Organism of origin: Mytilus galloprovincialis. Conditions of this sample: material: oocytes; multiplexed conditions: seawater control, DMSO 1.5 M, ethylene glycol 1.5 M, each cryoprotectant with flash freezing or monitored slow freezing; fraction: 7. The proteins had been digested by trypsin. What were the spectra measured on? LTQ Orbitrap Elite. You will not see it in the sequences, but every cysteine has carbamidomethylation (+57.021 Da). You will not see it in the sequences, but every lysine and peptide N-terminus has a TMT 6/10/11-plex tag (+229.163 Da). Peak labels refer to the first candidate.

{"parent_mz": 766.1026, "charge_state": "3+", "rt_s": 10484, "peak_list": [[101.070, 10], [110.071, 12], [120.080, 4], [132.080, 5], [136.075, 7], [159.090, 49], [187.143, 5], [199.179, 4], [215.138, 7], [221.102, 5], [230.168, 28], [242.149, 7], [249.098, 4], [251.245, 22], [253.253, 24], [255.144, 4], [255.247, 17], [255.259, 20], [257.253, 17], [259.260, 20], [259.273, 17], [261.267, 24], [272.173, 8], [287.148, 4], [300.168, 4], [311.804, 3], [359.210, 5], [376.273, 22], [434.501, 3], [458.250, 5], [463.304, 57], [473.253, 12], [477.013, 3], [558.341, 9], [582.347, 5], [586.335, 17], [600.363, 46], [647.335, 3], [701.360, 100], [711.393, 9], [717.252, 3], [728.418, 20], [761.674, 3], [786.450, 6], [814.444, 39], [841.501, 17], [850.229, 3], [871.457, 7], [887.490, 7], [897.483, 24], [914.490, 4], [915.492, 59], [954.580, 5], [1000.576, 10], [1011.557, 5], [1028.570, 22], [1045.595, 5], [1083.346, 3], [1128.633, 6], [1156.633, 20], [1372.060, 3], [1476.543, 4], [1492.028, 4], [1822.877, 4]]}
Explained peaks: y1 +K 376.273; y2 +S 463.304; y3 +H 600.363; y4 +Q 728.418; y5 +I 841.501; y6 +L 954.580; b1 +E 359.210; b2 +N 473.253; b3 +I 586.335; b4 +D 701.360; b5 +I 814.444; b6 +T 915.492; b7 +L 1028.570; b8 +Q 1156.633; y3-H2O 582.347; y4-NH3 711.393; b6-H2O 897.483; b7-NH3 1011.557; a3 558.341; a5 786.450; a7 1000.576; a8 1128.633; internal-IT-CO 187.143; internal-IT 215.138; internal-LQ 242.149; internal-WL-CO 272.173; internal-WL 300.168; Q immonium 101.070; H immonium 110.071; W immonium 159.090; whole tag 230.168
First choice: ENIDITLQWLIQHSK
Assignment confidence: very strong
Elemental formula: C99[13C]8H172N24[15N]2O29
Calculated monoisotopic mass: 2295.2993 Da
Matched intensity: 71%
Cleavages seen: 14 of 14
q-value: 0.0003